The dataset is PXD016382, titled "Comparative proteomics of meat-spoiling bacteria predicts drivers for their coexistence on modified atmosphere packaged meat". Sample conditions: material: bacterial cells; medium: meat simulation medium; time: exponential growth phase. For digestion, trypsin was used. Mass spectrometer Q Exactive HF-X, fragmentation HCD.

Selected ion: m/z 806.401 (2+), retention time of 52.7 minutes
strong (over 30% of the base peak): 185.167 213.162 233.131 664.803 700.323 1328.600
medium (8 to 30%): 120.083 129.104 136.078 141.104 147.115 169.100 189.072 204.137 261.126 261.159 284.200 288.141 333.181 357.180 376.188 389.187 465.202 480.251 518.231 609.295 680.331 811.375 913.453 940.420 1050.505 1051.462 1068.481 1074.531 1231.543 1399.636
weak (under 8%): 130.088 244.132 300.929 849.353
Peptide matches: {"IVAPYQEMAEFEGK": "99%"}
Modified residues: none
Molecular formula: C73H110N16O23S
Theoretical neutral mass: 1610.7650 Da
Intensity explained: 84%
Backbone bonds with an ion: 12 of 13
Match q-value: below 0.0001
Observed mass: 1610.787 Da
Fragment assignments:
y1	147.115
y2	204.137
y3	333.181
y4	480.251
y5	609.295
y6	680.331
y7	811.375
y8	940.420
y9	1068.481
y10	1231.543
y11	1328.600
y11²⁺	664.803
y12	1399.636
y12²⁺	700.323
b2	213.162
b3	284.200
y1-H2O	129.104
y1-NH3	130.088
y9-NH3	1051.462
a2	185.167
int. AP-CO	141.104
int. AP	169.100
int. PY-CO	233.131
int. PY	261.126
int. PYQ	389.187
int. PYQE	518.231
imm F	120.083
imm Y	136.078